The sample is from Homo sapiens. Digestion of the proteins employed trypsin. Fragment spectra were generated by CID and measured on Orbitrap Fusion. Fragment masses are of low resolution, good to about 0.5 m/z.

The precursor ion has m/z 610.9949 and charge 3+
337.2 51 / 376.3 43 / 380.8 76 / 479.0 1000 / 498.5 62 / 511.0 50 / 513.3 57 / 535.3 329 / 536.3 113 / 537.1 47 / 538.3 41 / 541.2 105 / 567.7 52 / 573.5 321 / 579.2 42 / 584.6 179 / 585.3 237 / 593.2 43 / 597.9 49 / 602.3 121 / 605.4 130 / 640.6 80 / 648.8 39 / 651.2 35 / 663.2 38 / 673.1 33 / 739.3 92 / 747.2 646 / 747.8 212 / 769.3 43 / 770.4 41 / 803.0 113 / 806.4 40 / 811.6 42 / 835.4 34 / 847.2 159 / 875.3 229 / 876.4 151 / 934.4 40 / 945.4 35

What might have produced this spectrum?
LPQPVQPDPVSHC[Carbamidomethyl]K[TMT6plex]
Certainty: confident
Runners-up: -

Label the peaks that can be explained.
376.3 y1
337.2 y3^2
479.0 y6^2
584.6 y8^2
747.2 y11^2
541.2 y12^3
573.5 y13^3
535.3 b5
663.2 b6
875.3 b8
605.4 p-H2O^3
876.4 b8 13C

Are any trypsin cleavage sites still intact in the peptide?
No missed sites.

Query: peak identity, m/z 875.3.
Ion: b8. m/z: 875.3. Corresponds to the first 8 residues (LPQPVQPD), charge 1+.